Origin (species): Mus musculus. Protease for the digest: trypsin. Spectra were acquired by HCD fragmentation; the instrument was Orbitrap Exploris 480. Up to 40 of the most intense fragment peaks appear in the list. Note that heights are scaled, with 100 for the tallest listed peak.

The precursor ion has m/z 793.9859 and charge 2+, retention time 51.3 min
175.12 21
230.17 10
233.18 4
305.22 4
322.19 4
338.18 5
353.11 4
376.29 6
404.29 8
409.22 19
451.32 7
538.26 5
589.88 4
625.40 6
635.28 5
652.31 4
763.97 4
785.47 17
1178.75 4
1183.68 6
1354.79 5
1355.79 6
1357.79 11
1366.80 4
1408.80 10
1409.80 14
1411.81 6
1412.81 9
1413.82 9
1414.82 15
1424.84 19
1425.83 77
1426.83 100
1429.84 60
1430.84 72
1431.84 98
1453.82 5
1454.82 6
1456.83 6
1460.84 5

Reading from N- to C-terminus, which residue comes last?
Residue: arginine (R).

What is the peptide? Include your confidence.
[+304.2071]-VK[+304.2071]VNEAYR, probability 99%

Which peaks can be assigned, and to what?
m/z 175.12: y1
m/z 409.22: y3
m/z 785.47: precursor-NH3 2+
m/z 404.29: b1
m/z 1183.68: y7
m/z 376.29: a1
m/z 625.40: b6 2+
m/z 538.26: y4
m/z 635.28: y5-NH3
m/z 338.18: y2
m/z 1178.75: b5
m/z 589.88: b5 2+
m/z 652.31: y5
m/z 305.22: intact tag